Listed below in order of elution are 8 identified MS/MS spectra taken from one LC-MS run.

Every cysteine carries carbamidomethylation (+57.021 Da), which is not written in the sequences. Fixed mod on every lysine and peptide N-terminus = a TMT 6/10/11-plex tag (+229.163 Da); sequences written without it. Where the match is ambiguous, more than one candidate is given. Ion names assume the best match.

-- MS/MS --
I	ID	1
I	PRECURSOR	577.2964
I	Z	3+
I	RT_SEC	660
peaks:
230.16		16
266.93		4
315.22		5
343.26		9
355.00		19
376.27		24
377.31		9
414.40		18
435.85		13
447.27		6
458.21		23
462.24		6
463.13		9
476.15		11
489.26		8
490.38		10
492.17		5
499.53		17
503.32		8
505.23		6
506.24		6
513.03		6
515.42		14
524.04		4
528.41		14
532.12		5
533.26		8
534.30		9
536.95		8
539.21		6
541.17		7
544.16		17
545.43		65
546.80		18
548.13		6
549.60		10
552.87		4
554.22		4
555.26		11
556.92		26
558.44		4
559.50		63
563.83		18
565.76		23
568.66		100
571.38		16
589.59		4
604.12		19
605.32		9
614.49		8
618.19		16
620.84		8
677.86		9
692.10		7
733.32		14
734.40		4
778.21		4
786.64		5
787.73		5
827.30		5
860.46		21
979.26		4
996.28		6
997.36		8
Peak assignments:
- y1 +K, 376.27
- y3 +NN, 604.12
- y4 +E, 733.32
- y5++ +H, 435.85
- y7++ +LE, 556.92
- y8++ +D, 614.49
- b3 +ASD, 503.32
- b4 +D, 618.19
- b6 +LE, 860.46
- b7 +H, 997.36
- b7++, 499.53
- b8++ +E, 563.83
- b9++ +N, 620.84
- b10++ +N, 677.86
- y2 or b7-H2O++, 490.38
- precursor-H2O+++, 571.38
- y4 isotope, 734.40
Interpretation: ASDDLEHENNK
ID confidence: 0.99
Other possibilities: -
Cleavages seen: 7 of 10
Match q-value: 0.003
Stretches of unproven order: A1-D3, L5-E6

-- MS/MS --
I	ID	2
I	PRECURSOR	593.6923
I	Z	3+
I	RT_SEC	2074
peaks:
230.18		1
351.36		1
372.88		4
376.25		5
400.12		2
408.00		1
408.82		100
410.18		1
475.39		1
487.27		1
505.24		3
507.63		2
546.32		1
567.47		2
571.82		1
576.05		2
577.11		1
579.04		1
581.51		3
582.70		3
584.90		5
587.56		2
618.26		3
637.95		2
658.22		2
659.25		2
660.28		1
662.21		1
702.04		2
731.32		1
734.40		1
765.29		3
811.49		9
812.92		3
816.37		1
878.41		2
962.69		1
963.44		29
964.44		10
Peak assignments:
- y1 +K, 376.25
- y2 +E, 505.24
- y3 +L, 618.26
- y4 +F, 765.29
- y6 +PT, 963.44
- b3++ +KND, 408.82
- b6++ +PTF, 581.51
- y6 isotope, 964.44
Interpretation: KNDPTFLEK
ID confidence: 0.99
Other possibilities: -
Cleavages seen: 5 of 8
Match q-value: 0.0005
Stretches of unproven order: K1-D3, P4-T5

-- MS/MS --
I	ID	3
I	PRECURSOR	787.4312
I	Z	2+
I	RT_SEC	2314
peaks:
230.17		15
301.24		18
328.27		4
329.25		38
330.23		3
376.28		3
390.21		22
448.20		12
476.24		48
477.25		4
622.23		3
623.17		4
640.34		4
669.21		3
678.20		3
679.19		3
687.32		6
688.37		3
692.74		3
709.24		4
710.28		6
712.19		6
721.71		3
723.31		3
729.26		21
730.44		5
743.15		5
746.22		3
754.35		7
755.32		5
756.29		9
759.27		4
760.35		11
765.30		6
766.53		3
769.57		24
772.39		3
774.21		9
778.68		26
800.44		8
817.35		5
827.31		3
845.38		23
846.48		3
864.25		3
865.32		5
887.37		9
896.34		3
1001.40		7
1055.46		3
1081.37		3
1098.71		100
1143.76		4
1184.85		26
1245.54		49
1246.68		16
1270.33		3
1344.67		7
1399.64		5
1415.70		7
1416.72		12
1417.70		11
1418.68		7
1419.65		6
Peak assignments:
- y4, 390.21
- y7 +PLE, 729.26
- y8 +A, 800.44
- y9 +S, 887.37
- y10 +N, 1001.40
- y11 +P, 1098.71
- y12 +F, 1245.54
- b1 +V, 329.25
- b2 +F, 476.24
- b4 +PN, 687.32
- b5 +S, 774.21
- b6 +A, 845.38
- b8 +PL, 1055.46
- b9 +E, 1184.85
- b12 +GGT, 1399.64
- y11-NH3, 1081.37
- b4-H2O, 669.21
- b5-H2O, 756.29
- b6-H2O, 827.31
- a1, 301.24
- a2, 448.20
- precursor-H2O++, 778.68
- b2 isotope, 477.25
- b4 isotope, 688.37
- y7 isotope, 730.44
- b6 isotope, 846.48
- y12 isotope, 1246.68
Interpretation: VFPNSAPLEGGTR
ID confidence: 0.99
Other possibilities: -
Cleavages seen: 9 of 12
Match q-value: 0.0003
Stretches of unproven order: P7-L8, G10-T12

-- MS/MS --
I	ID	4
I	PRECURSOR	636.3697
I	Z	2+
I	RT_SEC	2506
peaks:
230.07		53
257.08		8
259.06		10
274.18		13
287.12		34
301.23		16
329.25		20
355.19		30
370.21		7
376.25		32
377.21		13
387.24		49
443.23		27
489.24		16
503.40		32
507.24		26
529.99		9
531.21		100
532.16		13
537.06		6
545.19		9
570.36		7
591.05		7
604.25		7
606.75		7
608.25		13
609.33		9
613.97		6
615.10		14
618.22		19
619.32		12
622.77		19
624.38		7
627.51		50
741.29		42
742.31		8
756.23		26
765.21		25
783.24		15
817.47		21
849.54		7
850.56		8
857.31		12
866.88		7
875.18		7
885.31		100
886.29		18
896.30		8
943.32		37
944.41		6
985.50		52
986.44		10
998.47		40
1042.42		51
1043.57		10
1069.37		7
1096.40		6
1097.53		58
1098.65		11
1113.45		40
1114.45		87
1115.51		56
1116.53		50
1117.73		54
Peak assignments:
- y2 +VR, 274.18
- y3 +L, 387.24
- y6 +PQE, 741.29
- y8 +PF, 985.50
- b1 +G, 287.12
- b3 +PF, 531.21
- b5 +PQ, 756.23
- b6 +E, 885.31
- b7 +L, 998.47
- b8 +V, 1097.53
- y2-NH3, 257.08
- y3-NH3, 370.21
- a1 or y4++, 259.06
- precursor-H2O++, 627.51
- b3 isotope, 532.16
- y6 isotope, 742.31
- b6 isotope, 886.29
- y8 isotope, 986.44
- b8 isotope, 1098.65
Interpretation: GPFPQELVR
ID confidence: 0.85
Other possibilities: -
Cleavages seen: 6 of 8
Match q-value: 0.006
Stretches of unproven order: P2-F3, P4-Q5

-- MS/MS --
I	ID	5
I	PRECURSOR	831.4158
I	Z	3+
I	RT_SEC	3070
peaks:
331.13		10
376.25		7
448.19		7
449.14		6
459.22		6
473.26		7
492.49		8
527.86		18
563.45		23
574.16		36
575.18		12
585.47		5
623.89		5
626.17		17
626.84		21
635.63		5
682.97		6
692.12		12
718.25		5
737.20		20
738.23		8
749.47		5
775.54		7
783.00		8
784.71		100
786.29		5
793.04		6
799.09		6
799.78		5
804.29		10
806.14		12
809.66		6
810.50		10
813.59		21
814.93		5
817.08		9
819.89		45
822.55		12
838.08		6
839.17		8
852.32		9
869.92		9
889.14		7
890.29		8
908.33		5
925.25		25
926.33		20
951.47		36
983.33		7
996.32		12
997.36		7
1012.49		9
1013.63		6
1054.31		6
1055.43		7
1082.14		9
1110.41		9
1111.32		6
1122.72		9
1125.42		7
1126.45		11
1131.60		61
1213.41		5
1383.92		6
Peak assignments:
- y4, 459.22
- y5 +D, 574.16
- y6 +Y, 737.20
- y8 +ST, 925.25
- y9 +A, 996.32
- y10 +N, 1110.41
- b6, 852.32
- b7 +M, 983.33
- b8 +A, 1054.31
- b8++, 527.86
- b9 +A, 1125.42
- b12++ +SGL, 692.12
- b14++ +NA, 784.71
- y8-NH3, 908.33
- b11-H2O++, 626.17
- a3, 473.26
- y3 or b1, 331.13
- b17-H2O++ or b17-NH3++, 951.47
- y5 isotope, 575.18
- y6 isotope, 738.23
- y9 isotope, 997.36
- y10 isotope, 1111.32
Interpretation: TIGSTYMAASGLNASTYDQVGR
ID confidence: 0.90
Other possibilities: -
Cleavages seen: 10 of 21
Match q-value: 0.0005
Stretches of unproven order: T1-Y6, S10-L12, S15-T16, Q19-R22

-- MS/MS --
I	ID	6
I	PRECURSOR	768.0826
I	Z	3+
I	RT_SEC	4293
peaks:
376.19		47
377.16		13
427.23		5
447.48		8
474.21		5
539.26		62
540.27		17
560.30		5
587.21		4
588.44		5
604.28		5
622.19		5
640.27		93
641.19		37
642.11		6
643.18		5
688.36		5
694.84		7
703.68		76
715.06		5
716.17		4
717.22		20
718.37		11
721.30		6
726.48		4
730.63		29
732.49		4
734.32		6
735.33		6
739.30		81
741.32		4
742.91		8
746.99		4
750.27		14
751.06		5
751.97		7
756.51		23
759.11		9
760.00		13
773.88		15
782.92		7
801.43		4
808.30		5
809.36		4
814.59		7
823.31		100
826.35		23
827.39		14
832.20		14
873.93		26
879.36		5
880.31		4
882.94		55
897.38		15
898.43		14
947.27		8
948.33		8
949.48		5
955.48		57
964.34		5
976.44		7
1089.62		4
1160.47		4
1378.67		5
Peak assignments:
- y1 +K, 376.19
- y2 +Y, 539.26
- y3 +T, 640.27
- y4 +V, 739.30
- y5 +S, 826.35
- y6 +A, 897.38
- b3 +FNL, 604.28
- b4 +I, 717.22
- b6 +DD, 947.27
- b11++, 703.68
- b15++, 882.94
- y3-H2O, 622.19
- y4-H2O, 721.30
- y5-H2O, 808.30
- y6-H2O, 879.36
- b3-NH3, 587.21
- b9-H2O, 1160.47
- b13-NH3++ or b13-H2O++, 773.88
- b14++ or b5, 832.20
- b15-NH3++ or b15-H2O++, 873.93
- y2 isotope, 540.27
- y3 isotope, 641.19
- b4 isotope, 718.37
- y5 isotope, 827.39
Interpretation: FNLIDDSSGNLASVTYK
ID confidence: 0.99
Other possibilities: -
Cleavages seen: 9 of 16
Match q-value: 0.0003
Stretches of unproven order: F1-L3, S7-L11

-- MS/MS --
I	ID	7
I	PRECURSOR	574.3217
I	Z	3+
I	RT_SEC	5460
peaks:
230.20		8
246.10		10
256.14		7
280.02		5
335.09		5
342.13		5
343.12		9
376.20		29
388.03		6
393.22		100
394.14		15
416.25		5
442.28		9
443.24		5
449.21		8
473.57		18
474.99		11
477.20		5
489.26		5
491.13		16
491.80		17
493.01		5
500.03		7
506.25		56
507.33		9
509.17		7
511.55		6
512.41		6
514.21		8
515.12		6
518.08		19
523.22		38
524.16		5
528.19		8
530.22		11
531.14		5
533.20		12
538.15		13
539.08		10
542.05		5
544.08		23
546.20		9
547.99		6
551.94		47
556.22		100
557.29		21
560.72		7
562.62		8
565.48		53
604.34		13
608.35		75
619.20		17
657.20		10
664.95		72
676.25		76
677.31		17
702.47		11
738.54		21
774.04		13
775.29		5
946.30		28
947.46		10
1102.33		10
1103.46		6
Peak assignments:
- y2 +AR, 246.10
- y3 +F, 393.22
- y4 +L, 506.25
- y5 +L, 619.20
- y6 +G, 676.25
- y7++ +V, 388.03
- b1 +I, 343.12
- b2 +V, 442.28
- b6, 946.30
- b6++, 473.57
- b7++ +V, 523.22
- b8 +G, 1102.33
- b8++, 551.94
- b9++ +L, 608.35
- b10++ +L, 664.95
- b11++ +F, 738.54
- b12++ +A, 774.04
- b7-H2O++, 514.21
- y3 isotope, 394.14
- y4 isotope, 507.33
- y6 isotope, 677.31
- b6 isotope, 947.46
- b8 isotope, 1103.46
Interpretation: IVEMEDVGLLFAR
ID confidence: 0.99
Other possibilities: -
Cleavages seen: 9 of 12
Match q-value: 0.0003
Stretches of unproven order: E3-D6

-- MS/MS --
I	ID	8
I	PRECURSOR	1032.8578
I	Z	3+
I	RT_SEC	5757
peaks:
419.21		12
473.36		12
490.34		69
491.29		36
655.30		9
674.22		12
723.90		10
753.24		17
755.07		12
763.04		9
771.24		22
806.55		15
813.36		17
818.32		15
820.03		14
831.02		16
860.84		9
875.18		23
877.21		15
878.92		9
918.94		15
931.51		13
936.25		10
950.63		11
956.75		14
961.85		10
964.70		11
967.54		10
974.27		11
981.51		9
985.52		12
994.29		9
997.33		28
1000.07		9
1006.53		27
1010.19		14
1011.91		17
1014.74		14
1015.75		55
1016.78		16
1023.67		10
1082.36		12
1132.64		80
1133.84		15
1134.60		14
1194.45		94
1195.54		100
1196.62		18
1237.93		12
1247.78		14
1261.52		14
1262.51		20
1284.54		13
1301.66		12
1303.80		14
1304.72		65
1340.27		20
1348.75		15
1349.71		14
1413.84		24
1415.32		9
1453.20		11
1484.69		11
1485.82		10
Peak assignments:
- y3 +PFR, 419.21
- y4 +A, 490.34
- y10, 1132.64
- y12 +SE, 1348.75
- y19++, 1015.75
- b8, 1194.45
- b14++, 875.18
- b15++ +S, 918.94
- b21++, 1247.78
- b5 or b13++, 818.32
- y12 isotope, 1349.71
Interpretation: NQFQAFTQPATDGLSEPDVFAIAPFR
ID confidence: 0.90
Other possibilities: -
Cleavages seen: 8 of 25
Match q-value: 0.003
Stretches of unproven order: N1-T7, P9-L14, P17-A21, P24-R26

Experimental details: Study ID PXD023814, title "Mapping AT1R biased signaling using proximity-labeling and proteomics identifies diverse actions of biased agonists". The sample analysed here came from Homo sapiens. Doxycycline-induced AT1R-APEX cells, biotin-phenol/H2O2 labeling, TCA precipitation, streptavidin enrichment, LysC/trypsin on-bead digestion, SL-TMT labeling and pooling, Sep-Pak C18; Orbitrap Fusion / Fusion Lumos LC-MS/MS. Recorded for this sample: material: cells (streptavidin-enriched proximity-labeled proteins); genotype: doxycycline-inducible AT1R-APEX overexpression; extract: biotin-streptavidin enrichment; method: TMT multiplexed labeling, Orbitrap. Digest: trypsin. The technique used to fragment the peptides was CID. Fragment tolerance: 0.5 m/z.